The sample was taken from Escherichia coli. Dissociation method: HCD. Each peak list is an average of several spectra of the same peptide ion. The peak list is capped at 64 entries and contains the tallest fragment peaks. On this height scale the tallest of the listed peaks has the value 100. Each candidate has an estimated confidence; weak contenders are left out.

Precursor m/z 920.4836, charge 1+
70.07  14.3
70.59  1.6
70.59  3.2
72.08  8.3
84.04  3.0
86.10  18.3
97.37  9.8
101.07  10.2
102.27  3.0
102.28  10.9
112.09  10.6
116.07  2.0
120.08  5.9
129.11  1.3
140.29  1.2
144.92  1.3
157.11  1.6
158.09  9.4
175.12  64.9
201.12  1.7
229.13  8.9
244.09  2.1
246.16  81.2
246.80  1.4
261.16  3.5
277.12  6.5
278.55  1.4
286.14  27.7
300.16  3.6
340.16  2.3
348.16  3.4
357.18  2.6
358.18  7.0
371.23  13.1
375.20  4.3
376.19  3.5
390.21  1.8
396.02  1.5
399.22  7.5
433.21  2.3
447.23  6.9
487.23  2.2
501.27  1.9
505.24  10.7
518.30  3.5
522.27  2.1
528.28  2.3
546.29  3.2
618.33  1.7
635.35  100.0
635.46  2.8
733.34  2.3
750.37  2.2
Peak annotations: V immonium at 72.08, E-H2O immonium at 84.04, L/I immonium at 86.10, R-NH3 immonium at 112.09, F immonium at 120.08, R immonium at 129.11, y1-H2O at 157.11, y1 at 175.12, y2 at 246.16, internal LF at 261.16, internal FE at 277.12, b3 at 286.14, internal ADL at 300.16, internal FEA at 348.16, a4 at 371.23, y3 at 375.20, internal DLF at 376.19, internal LFE at 390.21, b4 at 399.22, internal ADLF at 447.23, y4-NH3 at 505.24, a5 at 518.30, y4 at 522.27, b5-H2O at 528.28, b5 at 546.29, y5-NH3 at 618.33, y5 at 635.35, y6 at 750.37
First choice: VADLFEAR
ID confidence: 0.99
Explained intensity: 79%; Source protein: DNA-directed RNA polymerase subunit beta' (rpoC, P0A8T7); Order not shown by the fragments: V1-A2